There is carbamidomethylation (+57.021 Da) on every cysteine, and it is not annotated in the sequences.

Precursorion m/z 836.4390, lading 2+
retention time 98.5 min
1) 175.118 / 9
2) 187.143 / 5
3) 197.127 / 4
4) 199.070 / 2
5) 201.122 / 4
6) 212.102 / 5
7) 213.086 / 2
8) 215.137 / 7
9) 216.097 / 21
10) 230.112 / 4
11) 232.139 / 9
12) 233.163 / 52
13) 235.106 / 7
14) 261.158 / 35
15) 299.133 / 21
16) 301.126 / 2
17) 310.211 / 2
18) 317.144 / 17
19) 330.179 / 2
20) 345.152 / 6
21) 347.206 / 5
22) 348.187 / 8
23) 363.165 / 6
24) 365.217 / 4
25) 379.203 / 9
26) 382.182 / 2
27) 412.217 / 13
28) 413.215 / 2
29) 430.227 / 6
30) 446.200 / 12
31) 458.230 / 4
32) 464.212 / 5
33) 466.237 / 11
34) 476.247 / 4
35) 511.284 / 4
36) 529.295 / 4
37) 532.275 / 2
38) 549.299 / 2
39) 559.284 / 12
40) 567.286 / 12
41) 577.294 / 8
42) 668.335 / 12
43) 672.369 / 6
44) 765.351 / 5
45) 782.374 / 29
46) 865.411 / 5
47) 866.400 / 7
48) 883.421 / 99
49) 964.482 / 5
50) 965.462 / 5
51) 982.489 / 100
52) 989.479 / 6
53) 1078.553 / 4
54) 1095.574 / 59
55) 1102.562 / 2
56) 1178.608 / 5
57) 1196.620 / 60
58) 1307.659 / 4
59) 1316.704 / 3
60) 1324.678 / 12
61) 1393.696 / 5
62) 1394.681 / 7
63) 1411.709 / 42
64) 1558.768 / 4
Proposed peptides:
1. IFSQTLVTNTTSFGR: very high
Modifications: none | Formula: C74H118N20O24 | Calculated mass: 1670.8628 Da | Mass error: +0.4 ppm | Share of listed intensity explained: 91% | Backbone bonds with an ion: 14 of 14 | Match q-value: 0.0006 | Stretches of unproven order: none
Explained peaks:
y1	175.118
y2	232.139
y3	379.203
y4	466.237
y5	567.286
y6	668.335
y7	782.374
y8	883.421
y9	982.489
y10	1095.574
y11	1196.620
y12	1324.678
y13	1411.709
y14	1558.768
b2	261.158
b3	348.187
b4	476.247
b5	577.294
y7-17	765.351
y8-18	865.411
y8-17	866.400
y9-18	964.482
y9-17	965.462
y10-17	1078.553
y11-18	1178.608
y12-17	1307.659
y13-18	1393.696
y13-17	1394.681
b3-18	330.179
b5-18	559.284
b6-18	672.369
a2	233.163
a5	549.299
TL-28 internal	187.143
TL-18 internal	197.127
VT internal	201.122
QT-18 internal	212.102
TL internal	215.137
SQ internal	216.097
QT internal	230.112
FS internal	235.106
SQT-18 internal	299.133
SQT internal	317.144
FSQ-18 internal	345.152
FSQ internal	363.165
SQTL internal	430.227
FSQT internal	464.212

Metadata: Proteolysis: trypsin. The instrument was Q Exactive.